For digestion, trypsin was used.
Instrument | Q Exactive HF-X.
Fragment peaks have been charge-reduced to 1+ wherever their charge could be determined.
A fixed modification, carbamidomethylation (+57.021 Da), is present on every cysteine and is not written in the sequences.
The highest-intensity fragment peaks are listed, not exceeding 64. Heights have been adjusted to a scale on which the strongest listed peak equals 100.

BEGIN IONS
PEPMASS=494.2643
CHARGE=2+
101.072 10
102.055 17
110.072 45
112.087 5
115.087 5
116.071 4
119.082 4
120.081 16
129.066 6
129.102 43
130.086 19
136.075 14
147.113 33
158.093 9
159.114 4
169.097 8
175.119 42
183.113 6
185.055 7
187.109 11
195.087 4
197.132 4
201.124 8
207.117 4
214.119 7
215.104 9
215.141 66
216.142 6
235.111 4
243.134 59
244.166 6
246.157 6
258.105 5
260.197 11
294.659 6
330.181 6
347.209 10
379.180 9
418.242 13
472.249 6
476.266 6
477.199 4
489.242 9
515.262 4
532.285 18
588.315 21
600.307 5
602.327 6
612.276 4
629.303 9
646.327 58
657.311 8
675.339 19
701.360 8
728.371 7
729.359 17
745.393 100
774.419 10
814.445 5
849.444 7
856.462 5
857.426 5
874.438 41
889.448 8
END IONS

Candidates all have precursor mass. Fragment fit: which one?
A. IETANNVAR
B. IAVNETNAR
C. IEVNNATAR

Answer: C, IEVNNATAR.

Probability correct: 99%
What each peak is:
- 745.393: y7
- 215.141: a2
- 243.134: b2
- 646.327: y6
- 175.119: y1
- 874.438: y8
- 532.285: y5
- 102.055: imm. E
- 418.242: y4
- 347.209: y3
- 158.093: y1-17
- 629.303: y6-17
- 728.371: y7-17
- 214.119: VN internal
- 330.181: y3-17
- 246.157: y2
- 112.087: imm. R-17
- 515.262: y5-17